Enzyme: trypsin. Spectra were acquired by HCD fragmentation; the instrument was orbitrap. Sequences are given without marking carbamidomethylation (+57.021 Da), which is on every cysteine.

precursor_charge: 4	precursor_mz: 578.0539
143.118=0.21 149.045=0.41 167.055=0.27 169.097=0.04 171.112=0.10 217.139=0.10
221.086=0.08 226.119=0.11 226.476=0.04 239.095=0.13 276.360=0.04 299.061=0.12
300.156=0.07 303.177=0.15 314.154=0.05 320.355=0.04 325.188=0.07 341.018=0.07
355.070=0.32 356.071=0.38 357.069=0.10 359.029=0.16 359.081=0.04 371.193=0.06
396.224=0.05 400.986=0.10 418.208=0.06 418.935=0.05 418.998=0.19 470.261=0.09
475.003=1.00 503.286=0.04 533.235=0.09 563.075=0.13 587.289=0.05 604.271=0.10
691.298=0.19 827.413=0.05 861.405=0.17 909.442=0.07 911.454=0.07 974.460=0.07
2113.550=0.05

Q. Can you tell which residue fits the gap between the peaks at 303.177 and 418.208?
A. The difference is 115.031, which corresponds to aspartate (D), residue mass 115.027.

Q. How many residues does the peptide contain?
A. Residues: 22.

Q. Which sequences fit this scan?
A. AVEAVLDEIAPQVIGLSADDQR
Posterior probability: 99%

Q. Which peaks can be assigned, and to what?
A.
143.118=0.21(a2) 149.045=0.41(none) 167.055=0.27(none) 169.097=0.04(none) 171.112=0.10(b2) 217.139=0.10(none)
221.086=0.08(none) 226.119=0.11(none) 226.476=0.04(none) 239.095=0.13(none) 276.360=0.04(none) 299.061=0.12(none)
300.156=0.07(b3) 303.177=0.15(y2) 314.154=0.05(none) 320.355=0.04(none) 325.188=0.07(internal-PQV) 341.018=0.07(none)
355.070=0.32(none) 356.071=0.38(none) 357.069=0.10(none) 359.029=0.16(none) 359.081=0.04(none) 371.193=0.06(b4)
396.224=0.05(internal-APQV) 400.986=0.10(none) 418.208=0.06(y3) 418.935=0.05(none) 418.998=0.19(none) 470.261=0.09(b5)
475.003=1.00(none) 503.286=0.04(none) 533.235=0.09(y4) 563.075=0.13(none) 587.289=0.05(none) 604.271=0.10(y5)
691.298=0.19(y6) 827.413=0.05(b8) 861.405=0.17(y8) 909.442=0.07(none) 911.454=0.07(none) 974.460=0.07(none)
2113.550=0.05(none)

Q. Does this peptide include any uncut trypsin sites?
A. None were missed.

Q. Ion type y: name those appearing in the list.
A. y2, y3, y4, y5, y6 and y8.